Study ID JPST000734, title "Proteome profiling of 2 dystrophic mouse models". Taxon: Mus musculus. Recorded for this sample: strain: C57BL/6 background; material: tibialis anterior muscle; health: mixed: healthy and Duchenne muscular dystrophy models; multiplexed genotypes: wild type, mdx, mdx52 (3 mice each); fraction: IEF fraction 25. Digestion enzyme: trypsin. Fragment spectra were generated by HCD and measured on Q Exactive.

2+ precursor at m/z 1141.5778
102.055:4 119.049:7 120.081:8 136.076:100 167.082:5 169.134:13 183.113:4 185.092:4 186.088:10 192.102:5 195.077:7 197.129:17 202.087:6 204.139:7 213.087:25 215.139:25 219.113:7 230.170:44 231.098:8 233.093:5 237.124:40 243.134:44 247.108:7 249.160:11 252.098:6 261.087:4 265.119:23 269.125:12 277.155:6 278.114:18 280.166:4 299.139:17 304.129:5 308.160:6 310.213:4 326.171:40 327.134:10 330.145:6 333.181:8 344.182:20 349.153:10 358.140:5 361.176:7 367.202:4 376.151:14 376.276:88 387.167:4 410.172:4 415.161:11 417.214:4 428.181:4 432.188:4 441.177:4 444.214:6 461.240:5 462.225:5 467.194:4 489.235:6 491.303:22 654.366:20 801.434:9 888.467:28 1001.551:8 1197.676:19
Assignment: LETYYNATEPVISFYDK[+229.1629]
Estimated confidence: 99%
PTMs: a TMT 6/10/11-plex tag on K17; Calculated mass: 2281.1357 Da; Share of listed intensity explained: 78%; Protein match: Adenylate kinase isoenzyme 1 (Ak1, Q9R0Y5); Protein's organism: Mus musculus; Residues whose order the peaks leave open: L1-E2, Y4-E9, P10-V11
What each peak is:
mz,ion
102.055,Imm-E
120.081,Imm-F
136.076,Imm-Y
169.134,int(PV-CO)
186.088,int(NA)
197.129,int(PV)
213.087,int(ET-H2O)
215.139,a2
230.170,tag ion
231.098,int(ET)
237.124,int(TY-CO)
243.134,b2
247.108,int(TY-H2O)
265.119,int(TY)
278.114,int(YN)
299.139,int(YY-CO)
310.213,int(PVI)
326.171,b3-H2O
327.134,int(YY)
344.182,b3
349.153,int(YNA)
376.276,y1
410.172,int(TYY-H2O)
428.181,int(TYY)
441.177,int(YYN)
489.235,b4-H2O
491.303,y2
654.366,y3
801.434,y4
888.467,y5
1001.551,y6
1197.676,y8